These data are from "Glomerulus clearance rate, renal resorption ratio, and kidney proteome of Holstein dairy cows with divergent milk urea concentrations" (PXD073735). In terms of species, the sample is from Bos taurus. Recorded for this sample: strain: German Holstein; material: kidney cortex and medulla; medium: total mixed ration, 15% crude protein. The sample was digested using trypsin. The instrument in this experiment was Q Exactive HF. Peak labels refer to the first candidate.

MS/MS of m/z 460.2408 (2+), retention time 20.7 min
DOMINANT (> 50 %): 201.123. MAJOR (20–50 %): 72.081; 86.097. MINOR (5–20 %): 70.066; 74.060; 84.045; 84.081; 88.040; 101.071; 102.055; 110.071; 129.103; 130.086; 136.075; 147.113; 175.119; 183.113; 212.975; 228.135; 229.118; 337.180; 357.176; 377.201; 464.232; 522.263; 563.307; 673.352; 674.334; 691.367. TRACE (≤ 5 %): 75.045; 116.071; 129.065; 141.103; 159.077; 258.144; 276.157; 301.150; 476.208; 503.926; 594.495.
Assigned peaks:
imm. V	72.081
imm. T	74.060
imm. E-H2O	84.045
imm. K-NH3	84.081
imm. L/I	86.097
a1	88.040
imm. Q	101.071
imm. E	102.055
y1-H2O	129.103
y1-NH3	130.086
y1	147.113
a2	201.123
internal QV	228.135
b2	229.118
y2-H2O	258.144
y2	276.157
y6-H2O^2	337.180
b3	357.176
y3	377.201
y4	464.232
y5	563.307
y6-H2O	673.352
y6-NH3	674.334
y6	691.367
Interpretation: DIQVSTEK [almost certain, 99%]
Elemental formula: C38H66N10O16
Explained intensity: 81%
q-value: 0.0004
Source protein: Vacuolar protein sorting 13 homolog C (VPS13C, E1BPX1)
Residues: 1055-1062
Species: Bos taurus
Measured neutral mass: 918.467 Da